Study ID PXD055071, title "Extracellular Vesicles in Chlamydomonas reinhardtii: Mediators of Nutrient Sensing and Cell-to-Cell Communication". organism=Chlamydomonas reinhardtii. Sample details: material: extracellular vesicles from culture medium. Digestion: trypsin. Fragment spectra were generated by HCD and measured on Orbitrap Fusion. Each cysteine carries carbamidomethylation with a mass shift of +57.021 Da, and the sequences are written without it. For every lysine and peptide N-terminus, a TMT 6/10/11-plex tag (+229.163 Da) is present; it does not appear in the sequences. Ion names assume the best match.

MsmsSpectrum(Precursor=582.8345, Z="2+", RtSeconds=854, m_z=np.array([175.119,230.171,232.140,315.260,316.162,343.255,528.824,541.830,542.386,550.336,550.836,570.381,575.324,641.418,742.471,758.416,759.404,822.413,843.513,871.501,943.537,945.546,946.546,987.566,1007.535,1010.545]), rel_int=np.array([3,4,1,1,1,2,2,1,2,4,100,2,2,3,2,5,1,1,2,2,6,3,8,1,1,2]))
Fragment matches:
- y1, 175.119
- intact tag, 230.171
- a1, 315.260
- b1, 343.255
- a4, 542.386
- precursor-CH4SO++, 550.836
- b4, 570.381
- b5, 641.418
- b6, 742.471
- y8-CH4SO, 758.416
- y8, 822.413
- b7, 843.513
Candidates, best first:
#1 LGGIATTM[Oxidation]R | highly likely, 90%
Mods: oxidation on M8
Molecular formula: C46[13C]4H90N13[15N]O15S
Monoisotopic mass: 1163.6535 Da
Precursor mass error: +0.8 ppm
Intensity explained: 77%
Cleavages seen: 6 of 8
Protein: Fungal lipase-type domain-containing protein (CHLRE_17g735600v5, A0A2K3CRD1)
Residues: 225-233
Species: Chlamydomonas reinhardtii
Measured neutral mass: 1163.654 Da